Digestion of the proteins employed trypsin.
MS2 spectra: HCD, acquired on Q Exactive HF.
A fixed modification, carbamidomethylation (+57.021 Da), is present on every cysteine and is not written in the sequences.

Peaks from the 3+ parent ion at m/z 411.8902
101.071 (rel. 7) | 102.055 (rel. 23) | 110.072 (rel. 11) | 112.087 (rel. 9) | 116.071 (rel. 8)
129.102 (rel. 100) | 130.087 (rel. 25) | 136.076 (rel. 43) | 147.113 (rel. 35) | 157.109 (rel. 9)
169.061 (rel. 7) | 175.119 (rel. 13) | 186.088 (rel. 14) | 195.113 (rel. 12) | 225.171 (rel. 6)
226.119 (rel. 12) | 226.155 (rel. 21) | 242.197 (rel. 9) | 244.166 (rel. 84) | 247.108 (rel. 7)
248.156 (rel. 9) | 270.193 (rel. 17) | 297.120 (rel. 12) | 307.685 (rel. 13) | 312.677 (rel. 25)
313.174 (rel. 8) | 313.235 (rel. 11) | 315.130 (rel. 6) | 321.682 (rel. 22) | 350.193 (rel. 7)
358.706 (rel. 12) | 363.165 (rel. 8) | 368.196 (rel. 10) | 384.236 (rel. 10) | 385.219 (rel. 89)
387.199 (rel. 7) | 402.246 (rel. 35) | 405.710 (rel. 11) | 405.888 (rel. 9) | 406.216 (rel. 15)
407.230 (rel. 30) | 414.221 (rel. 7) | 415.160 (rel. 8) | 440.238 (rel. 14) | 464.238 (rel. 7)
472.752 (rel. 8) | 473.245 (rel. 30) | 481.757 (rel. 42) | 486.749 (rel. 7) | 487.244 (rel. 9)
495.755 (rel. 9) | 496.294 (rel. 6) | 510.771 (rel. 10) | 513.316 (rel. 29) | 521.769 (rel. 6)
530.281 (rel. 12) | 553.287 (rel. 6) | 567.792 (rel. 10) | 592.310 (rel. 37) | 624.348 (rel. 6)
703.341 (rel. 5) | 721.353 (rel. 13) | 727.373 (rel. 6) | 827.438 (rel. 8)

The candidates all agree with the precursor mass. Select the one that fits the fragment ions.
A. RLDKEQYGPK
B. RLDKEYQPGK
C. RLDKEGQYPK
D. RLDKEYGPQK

Choice C (RLDKEGQYPK).

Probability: 99%
Interpreted peaks: 129.102 -> y1-18, 385.219 -> b3, 244.166 -> y2, 136.076 -> immonium Y, 592.310 -> y5, 147.113 -> y1, 407.230 -> y3, 513.316 -> b4, 130.087 -> y1-17, 312.677 -> b5-18^2, 102.055 -> immonium E, 321.682 -> b5^2, 226.155 -> y2-18, 270.193 -> b2, 406.216 -> precursor-17^3, 186.088 -> int GQ, 721.353 -> y6, 297.120 -> int EGQ-18, 530.281 -> y9-18^2, 405.710 -> b7-17^2, 368.196 -> b3-17, 112.087 -> immonium R-17, 487.244 -> b8-17^2, 495.755 -> b8^2, 248.156 -> b4-18^2, 405.888 -> precursor-18^3, 242.197 -> a2, 827.438 -> b7, 350.193 -> b6^2, 486.749 -> b8-18^2, 414.221 -> b7^2, 101.071 -> immonium Q, 496.294 -> b4-17, 315.130 -> int EGQ, 624.348 -> b5-18, 703.341 -> y6-18